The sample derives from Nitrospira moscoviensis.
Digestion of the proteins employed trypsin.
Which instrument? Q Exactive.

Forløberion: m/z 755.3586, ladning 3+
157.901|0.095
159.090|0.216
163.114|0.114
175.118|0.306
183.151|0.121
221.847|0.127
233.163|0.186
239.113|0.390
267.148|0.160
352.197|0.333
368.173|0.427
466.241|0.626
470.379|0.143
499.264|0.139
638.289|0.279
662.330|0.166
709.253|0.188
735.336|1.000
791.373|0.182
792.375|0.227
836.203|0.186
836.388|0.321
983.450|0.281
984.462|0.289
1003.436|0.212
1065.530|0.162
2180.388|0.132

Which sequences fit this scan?
THLFYEETLFFTPGDSGFR
Estimated confidence: very high
Alternative assignments: none

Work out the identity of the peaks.
175.118 [y1] | 239.113 [b2] | 352.197 [b3] | 368.173 [y7^2] | 466.241 [y4] | 499.264 [b4] | 638.289 [y6] | 662.330 [b5] | 735.336 [y7] | 791.373 [b6] | 836.388 [y8] | 983.450 [y9] | 984.462 [y9 M+1] | 1003.436 [b8-H2O]

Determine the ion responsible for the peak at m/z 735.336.
m/z 735.336 is labelled y7, which refers to the last 7 residues (PGDSGFR), charge 1+.

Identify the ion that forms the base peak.
m/z 735.336 is assigned as y7, that is, the last 7 residues (PGDSGFR), charge 1+.

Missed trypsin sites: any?
None present.

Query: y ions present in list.
y1, y4, y6, y7, y8 and y9.